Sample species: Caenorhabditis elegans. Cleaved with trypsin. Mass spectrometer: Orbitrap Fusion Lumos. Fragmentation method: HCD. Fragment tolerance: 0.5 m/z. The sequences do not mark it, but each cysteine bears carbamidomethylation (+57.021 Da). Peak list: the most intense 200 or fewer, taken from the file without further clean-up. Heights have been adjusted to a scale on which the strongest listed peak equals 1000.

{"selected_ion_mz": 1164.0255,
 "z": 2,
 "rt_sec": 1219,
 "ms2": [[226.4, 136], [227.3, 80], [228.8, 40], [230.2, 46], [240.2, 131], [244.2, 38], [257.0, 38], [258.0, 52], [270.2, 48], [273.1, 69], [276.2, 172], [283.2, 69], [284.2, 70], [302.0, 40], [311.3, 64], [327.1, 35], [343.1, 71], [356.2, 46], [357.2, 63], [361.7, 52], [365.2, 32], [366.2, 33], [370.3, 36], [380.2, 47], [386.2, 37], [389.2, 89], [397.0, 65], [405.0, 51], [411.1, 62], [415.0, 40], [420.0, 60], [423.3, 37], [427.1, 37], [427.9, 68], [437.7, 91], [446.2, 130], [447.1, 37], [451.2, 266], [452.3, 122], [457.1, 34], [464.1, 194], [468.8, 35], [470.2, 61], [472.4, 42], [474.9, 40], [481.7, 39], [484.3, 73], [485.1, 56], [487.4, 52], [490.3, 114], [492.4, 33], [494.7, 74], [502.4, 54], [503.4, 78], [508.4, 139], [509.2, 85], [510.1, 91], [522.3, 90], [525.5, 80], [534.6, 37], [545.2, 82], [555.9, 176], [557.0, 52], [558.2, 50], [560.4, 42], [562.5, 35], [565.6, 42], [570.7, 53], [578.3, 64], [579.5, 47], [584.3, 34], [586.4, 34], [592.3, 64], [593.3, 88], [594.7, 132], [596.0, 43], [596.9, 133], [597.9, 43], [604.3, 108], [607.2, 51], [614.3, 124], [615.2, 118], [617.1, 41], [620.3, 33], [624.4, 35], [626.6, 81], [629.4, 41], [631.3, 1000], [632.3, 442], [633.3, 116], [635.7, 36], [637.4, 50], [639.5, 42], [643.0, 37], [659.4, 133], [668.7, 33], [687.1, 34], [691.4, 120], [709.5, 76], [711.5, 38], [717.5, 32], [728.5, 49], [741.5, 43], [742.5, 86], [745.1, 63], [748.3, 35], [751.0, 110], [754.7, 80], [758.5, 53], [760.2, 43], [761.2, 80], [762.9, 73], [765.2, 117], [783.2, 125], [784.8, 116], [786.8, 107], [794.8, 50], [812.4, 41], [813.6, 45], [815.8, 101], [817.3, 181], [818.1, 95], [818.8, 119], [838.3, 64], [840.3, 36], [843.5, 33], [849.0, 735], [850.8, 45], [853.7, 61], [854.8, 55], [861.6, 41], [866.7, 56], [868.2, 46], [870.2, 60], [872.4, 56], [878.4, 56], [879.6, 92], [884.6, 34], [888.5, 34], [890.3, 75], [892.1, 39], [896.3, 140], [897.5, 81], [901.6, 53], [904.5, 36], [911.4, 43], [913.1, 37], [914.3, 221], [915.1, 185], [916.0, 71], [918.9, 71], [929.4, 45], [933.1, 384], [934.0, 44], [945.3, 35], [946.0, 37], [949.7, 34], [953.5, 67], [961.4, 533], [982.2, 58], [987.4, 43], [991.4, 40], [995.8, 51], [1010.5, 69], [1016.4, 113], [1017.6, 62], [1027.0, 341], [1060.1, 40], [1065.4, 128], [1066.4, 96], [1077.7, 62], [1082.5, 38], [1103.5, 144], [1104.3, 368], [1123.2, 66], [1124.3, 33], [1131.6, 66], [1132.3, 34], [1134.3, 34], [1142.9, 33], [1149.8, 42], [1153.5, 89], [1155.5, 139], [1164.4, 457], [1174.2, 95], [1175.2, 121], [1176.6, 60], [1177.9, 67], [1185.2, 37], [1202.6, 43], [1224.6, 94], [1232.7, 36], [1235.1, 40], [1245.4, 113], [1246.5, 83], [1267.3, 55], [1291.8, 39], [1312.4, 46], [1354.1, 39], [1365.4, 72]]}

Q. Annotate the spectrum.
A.
276.2: b3 or y2
389.2: b4-18
446.2: b5-18
447.1: b5-18 M+1
464.1: b5
604.3: a7
614.3: b7-18 or y5-17
631.3: y5
817.3: y7
818.1: y7 M+1
914.3: b11
945.3: y8
961.4: y21^2+
1016.4: y9
1027.0: y22^2+
1082.5: b13
1103.5: y10
1153.5: b14
1224.6: b15

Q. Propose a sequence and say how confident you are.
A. SSTMGPAPGGAPAAASAQGEPEEKE
Assignment confidence: very strong, 99%
Other contenders: nothing close